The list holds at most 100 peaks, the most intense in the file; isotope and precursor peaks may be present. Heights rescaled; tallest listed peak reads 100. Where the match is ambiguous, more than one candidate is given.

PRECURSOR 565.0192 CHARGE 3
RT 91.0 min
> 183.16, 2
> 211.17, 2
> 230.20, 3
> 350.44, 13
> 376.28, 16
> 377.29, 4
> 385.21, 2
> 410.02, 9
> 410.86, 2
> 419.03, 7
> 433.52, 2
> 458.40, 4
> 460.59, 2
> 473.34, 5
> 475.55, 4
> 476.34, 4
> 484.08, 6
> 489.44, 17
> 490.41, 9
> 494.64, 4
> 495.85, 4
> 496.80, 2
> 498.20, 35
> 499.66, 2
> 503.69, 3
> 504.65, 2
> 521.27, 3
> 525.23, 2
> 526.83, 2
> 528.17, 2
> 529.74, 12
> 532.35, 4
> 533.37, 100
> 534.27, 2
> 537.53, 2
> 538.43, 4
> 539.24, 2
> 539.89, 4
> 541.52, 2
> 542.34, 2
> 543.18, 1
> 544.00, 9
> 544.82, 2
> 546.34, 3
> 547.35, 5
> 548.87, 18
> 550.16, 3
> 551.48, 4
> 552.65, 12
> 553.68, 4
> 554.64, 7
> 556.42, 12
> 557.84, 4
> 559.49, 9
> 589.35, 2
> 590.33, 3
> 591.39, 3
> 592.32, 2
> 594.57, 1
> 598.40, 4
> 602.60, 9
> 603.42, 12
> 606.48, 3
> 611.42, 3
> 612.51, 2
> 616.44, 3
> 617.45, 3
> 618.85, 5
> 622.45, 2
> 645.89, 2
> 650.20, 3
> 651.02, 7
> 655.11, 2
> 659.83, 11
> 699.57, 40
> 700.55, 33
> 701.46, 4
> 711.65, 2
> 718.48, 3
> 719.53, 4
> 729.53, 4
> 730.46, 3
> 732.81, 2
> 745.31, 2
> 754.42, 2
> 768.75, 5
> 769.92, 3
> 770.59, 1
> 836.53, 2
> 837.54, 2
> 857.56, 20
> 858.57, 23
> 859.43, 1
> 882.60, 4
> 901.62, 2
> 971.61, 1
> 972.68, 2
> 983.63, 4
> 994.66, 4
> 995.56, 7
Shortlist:
1) [TMT6plex]-LDASIQHPLIK[TMT6plex] [99%]
Mods: a TMT 6/10/11-plex tag on the N-terminus and a TMT 6/10/11-plex tag on K11; Monoisotopic mass: 1692.0340 Da; Precursor mass error: +1.1 ppm; Bond coverage: 8 of 10; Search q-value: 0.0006; Stretches of unproven order: L1-D2, A3-S4
What each peak is:
* 350.44 = y4^2
* 376.28 = y1
* 377.29 = y1+i
* 419.03 = y5^2
* 458.40 = b2
* 489.44 = y2
* 498.20 = b7^2
* 546.34 = b8^2
* 598.40 = b4-H2O
* 602.60 = y3
* 616.44 = b4
* 659.83 = b10^2
* 699.57 = y4
* 729.53 = b5
* 857.56 = b6
* 994.66 = b7

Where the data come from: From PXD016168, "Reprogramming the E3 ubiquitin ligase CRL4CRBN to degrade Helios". Sample origin: Homo sapiens. Sample conditions: run type: fraction series; strain: Jurkat; material: cells; health: T-cell acute lymphoblastic leukemia cell line; time: 4 hours; tmt channels: vehicle (DMSO) x3, ALV1 1 µM, ALV2 1 µM; fraction: 16. The proteins were cleaved with trypsin. Instrument: Orbitrap Fusion Lumos (fragmentation by CID). The fragment scans are low resolution (about ±0.5 m/z).